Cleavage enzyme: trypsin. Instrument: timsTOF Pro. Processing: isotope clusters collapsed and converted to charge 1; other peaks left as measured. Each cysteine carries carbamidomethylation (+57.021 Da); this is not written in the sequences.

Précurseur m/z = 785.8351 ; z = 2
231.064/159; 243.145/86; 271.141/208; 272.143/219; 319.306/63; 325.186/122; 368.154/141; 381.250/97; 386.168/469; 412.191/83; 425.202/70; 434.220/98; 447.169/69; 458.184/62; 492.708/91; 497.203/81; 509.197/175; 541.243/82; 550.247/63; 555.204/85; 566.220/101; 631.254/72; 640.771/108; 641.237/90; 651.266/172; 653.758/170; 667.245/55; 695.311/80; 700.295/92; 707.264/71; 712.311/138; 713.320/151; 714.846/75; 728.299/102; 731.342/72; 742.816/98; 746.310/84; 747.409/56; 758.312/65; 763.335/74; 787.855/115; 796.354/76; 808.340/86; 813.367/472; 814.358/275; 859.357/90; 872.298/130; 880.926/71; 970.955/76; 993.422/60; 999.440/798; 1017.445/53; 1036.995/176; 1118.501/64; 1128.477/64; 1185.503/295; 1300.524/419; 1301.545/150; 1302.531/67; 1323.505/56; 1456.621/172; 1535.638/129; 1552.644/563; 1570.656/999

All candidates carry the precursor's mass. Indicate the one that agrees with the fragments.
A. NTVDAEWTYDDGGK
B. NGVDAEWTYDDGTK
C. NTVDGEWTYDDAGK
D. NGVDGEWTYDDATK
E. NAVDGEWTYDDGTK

Candidate D, NGVDGEWTYDDATK. The b and y ion matches total 1 for A, 7 for B, 1 for C, 14 for D and 2 for E.

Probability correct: 99%
Fragment ions:
434.220,y_4
712.311,y_6
813.367,y_7
999.440,y_8
1128.477,y_9
1185.503,y_10
1300.524,y_11
700.295,y_12 2+
1456.621,y_13
271.141,b_3
386.168,b_4
758.312,b_7
859.357,b_8
1323.505,b_12
368.154,b_4-H2O
555.204,b_6-NH3
243.145,a_3
1570.656,precursor
566.220,internal WTYD